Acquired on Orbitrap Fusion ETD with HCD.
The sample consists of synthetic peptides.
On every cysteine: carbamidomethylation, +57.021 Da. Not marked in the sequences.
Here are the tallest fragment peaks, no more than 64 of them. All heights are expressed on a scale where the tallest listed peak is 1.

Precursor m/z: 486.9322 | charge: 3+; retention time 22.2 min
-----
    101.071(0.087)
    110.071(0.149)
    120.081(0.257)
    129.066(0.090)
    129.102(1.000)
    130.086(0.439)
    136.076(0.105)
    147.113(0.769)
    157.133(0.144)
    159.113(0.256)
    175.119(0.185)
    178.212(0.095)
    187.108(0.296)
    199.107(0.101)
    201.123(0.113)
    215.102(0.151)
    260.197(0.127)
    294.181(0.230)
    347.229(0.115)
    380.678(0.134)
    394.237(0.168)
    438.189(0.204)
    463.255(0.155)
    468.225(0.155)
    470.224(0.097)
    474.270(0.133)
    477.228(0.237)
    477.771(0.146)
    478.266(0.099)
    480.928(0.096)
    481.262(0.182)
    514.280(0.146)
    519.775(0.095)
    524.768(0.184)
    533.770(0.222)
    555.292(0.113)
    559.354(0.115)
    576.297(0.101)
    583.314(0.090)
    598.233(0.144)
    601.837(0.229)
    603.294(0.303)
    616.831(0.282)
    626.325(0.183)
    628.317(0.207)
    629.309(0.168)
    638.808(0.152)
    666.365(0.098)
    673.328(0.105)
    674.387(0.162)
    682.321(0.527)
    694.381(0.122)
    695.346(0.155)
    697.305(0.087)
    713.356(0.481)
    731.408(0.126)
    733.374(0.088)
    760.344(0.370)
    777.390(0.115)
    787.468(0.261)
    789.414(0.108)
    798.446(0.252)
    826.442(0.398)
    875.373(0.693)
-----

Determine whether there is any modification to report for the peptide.
No modification to report.

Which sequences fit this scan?
AGQHRGSATSLVFK
Probability correct: 99%

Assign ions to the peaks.
147.113 = y1, 294.181 = y2, 601.837 = y11^2+, 694.381 = y13^2+, 463.255 = y13^3+, 129.066 = b2, 477.228 = b10^2+, 533.770 = b11^2+, 583.314 = b12^2+, 129.102 = y1-H2O, 130.086 = y1-NH3, 468.225 = b10-H2O^2+, 524.768 = b11-H2O^2+, 101.071 = a2, 480.928 = prec-H2O^3+, 481.262 = prec-NH3^3+, 110.071 = immonium H, 120.081 = immonium F